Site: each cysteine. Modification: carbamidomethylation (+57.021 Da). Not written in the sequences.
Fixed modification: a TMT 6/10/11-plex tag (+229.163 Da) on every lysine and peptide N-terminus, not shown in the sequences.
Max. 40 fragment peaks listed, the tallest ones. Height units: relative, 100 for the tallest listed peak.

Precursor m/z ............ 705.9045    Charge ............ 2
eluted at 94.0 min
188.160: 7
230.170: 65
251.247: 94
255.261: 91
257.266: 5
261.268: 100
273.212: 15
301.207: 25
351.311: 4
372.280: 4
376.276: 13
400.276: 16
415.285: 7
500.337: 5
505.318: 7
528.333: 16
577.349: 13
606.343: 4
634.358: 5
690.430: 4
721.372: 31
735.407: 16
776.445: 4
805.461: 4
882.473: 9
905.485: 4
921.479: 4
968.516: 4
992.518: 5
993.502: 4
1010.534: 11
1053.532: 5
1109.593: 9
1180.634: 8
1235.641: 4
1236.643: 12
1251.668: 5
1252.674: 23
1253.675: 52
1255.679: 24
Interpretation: GGVYDISNK
Conf.: fairly high, 90%
Could also be: n/a
Mods: only the fixed ones
Molecular formula: C57[13C]8H105N13[15N]2O19
Calculated monoisotopic mass: 1409.7920 Da
Mass error: +1.7 ppm
Intensity explained: 20%
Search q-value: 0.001
Source protein: Creatine kinase (MGAL_10B074657, A0A8B6CKS3)
Taxon: Mytilus galloprovincialis
Interpreted peaks:
tag ion 230.17
y1 376.28
a3 415.29
y3 577.35
b4 606.34
y4 690.43
b5 721.37
y5 805.46
b7 921.48
y6 968.52

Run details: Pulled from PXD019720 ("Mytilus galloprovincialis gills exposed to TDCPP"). Organism(s): Mytilus galloprovincialis. The sample: run type: fraction series; material: gills; mixed conditions: control, solvent control (acetone) and TDCPP 10 µg/L at 7 and 28 days; extract: high pH reversed-phase peptide fraction; fraction: fraction 4. Cleavage enzyme: trypsin. The mass spectrometer used for acquisition was LTQ Orbitrap Elite.